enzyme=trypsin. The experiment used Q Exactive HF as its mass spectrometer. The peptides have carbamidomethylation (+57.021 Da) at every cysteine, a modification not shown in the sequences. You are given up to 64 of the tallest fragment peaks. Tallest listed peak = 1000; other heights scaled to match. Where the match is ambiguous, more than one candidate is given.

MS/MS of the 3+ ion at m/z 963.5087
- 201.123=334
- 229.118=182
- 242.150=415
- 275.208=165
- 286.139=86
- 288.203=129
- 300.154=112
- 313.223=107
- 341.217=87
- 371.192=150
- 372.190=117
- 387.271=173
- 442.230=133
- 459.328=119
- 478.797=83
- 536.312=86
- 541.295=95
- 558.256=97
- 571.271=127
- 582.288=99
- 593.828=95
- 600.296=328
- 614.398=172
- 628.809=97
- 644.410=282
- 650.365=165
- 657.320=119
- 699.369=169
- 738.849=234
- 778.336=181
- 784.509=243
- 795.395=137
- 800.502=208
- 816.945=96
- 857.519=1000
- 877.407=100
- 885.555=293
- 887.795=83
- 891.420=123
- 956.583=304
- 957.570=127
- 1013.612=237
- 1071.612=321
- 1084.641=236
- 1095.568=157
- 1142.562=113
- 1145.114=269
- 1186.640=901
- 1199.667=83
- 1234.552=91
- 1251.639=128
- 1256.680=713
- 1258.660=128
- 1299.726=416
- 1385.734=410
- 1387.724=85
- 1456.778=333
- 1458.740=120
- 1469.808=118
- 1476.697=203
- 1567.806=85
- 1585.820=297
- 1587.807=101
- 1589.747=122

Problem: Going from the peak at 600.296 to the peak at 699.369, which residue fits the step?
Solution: Gap: 99.073 | Match: valine (V) | Residue mass: 99.068

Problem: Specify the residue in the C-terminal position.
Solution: K, lysine.

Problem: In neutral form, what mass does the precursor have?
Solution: 2887.504 Da, where the mass equals 3 times (m/z − 1.00728).

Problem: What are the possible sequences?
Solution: DIGTNVVGKDAADYGLIDDVGGVGQAIKK
How sure: very high, 99%

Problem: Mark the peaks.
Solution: 201.123 = a2; 229.118 = b2; 275.208 = y2; 286.139 = b3; 313.223 = AIK internal; 372.190 = GTNV internal; 459.328 = y4; 478.797 = y10++; 536.312 = y11++; 582.288 = b6-H2O; 593.828 = y12++; 600.296 = b6; 628.809 = b13++; 644.410 = y6; 650.365 = y13++; 699.369 = b7; 738.849 = b15++; 795.395 = b16++; 800.502 = y8; 816.945 = y16++; 857.519 = y9; 956.583 = y10; 1071.612 = y11; 1095.568 = y22++; 1142.562 = b24-H2O++; 1145.114 = y23++; 1186.640 = y12; 1299.726 = y13; 1476.697 = b15
Apparently also in the isolation window: VAAVEAEGDAQTGINIVLR/2 at m/z 963.52, with 242.150 = b3; 288.203 = y2; 341.217 = b4; 387.271 = y3; 541.295 = b6; 614.398 = y5; 885.555 = y8; 1013.612 = y9; 1084.641 = y10; 1199.667 = y11; 1385.734 = y13; 1456.778 = y14; 1585.820 = y15